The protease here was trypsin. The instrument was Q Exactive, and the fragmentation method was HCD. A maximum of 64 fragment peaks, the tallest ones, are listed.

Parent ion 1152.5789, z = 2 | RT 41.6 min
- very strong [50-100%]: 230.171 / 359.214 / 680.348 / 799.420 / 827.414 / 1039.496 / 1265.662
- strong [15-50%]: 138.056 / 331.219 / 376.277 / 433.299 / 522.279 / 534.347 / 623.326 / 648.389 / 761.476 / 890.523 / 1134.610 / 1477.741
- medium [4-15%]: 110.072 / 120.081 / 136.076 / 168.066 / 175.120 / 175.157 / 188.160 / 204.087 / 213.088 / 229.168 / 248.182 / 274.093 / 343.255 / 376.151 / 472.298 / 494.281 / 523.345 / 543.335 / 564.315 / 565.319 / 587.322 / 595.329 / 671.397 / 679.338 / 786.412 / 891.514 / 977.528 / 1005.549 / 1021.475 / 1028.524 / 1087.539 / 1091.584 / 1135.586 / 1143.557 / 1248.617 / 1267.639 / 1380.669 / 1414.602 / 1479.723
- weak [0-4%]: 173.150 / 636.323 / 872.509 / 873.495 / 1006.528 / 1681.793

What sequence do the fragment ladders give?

The uncharged mass of the precursor at m/z 1152.5789 (2+) is 2303.143 Da.

y-ion ladder, read starting at the C-terminus, from H2O plus a proton (19.018):
y1 376.277: +357.259 = K(+229.16)
y2 433.299: +57.022 = G
y3 534.347: +101.048 = T
y4 648.389: +114.042 = N
y5 761.476: +113.087 = L/I
y6 890.523: +129.047 = E
y7 1005.549: +115.026 = D
y9 1265.662: +260.113 = a gap (could be L/I + M(+15.99), or P + Y, in either order)
y11 1477.741: +212.079 = a gap (could be D + P, in either order)
Mass difference, last y ion to MH+: 826.41 = unidentified residues

Start at 1.007 (a proton) and follow the b series from the N-terminus:
b1 359.214: +358.207 = E with the terminal +229.16
b2 522.279: +163.065 = Y
b3 623.326: +101.047 = T
b4 680.348: +57.022 = G
b5 827.414: +147.066 = F
b7 1039.496: +212.082 = a gap (could be D + P, in either order)

From these steps alone: [TMT6plex]-EYTGF[212.082][260.113]DELNTGK[TMT6plex]. Any L could be I.

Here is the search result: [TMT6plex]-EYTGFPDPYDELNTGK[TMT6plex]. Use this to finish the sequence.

212.082: PD, 212.080 by calculation
260.113: PY, 260.116 by calculation
The peptide's calculated mass is 2303.136 Da.

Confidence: almost certain, 99%
Fragment annotation:
120.081: imm(F)
136.076: imm(Y)
213.088: int PD
230.171: tag ion
331.219: a1
359.214: b1
376.151: int DPY
376.277: y1
433.299: y2
494.281: a2
522.279: b2
534.347: y3
595.329: a3
623.326: b3
648.389: y4
680.348: b4
761.476: y5
799.420: a5
827.414: b5
872.509: y6-H2O
873.495: y6-NH3
890.523: y6
1005.549: y7
1039.496: b7
1265.662: y9
1477.741: y11